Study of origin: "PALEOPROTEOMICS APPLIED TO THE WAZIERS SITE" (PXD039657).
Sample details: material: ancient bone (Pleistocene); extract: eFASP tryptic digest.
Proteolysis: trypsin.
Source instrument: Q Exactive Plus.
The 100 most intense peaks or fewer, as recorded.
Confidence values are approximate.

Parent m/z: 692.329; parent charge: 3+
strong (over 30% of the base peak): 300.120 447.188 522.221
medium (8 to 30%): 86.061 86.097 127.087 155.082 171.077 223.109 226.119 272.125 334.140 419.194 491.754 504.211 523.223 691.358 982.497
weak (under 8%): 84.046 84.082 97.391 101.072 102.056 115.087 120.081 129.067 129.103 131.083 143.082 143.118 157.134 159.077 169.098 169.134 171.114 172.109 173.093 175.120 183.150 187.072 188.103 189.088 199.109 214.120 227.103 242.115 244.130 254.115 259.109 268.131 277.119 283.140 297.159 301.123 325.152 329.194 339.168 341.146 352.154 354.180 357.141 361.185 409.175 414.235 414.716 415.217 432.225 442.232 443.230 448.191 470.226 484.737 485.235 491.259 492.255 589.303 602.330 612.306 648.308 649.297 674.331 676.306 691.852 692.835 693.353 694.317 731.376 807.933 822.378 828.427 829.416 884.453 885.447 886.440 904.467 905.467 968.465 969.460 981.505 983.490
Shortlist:
1) GSPGADGPAGAPGTPGPQ[Deamidated]GIAGQ[Deamidated]R, probability 0.70
2) none of these, probability 0.30
Peak annotations: 175.120 y1 | 361.185 y3 | 432.225 y4 | 602.330 y6 | 731.376 y7 | 828.427 y8 | 414.716 y8^2 | 885.447 y9 | 443.230 y9^2 | 982.497 y10 | 491.754 y10^2 | 242.115 b3 | 214.120 a3 | 86.097 L/I immonium | 415.217 y8^2 iso1 | 492.255 y10^2 iso1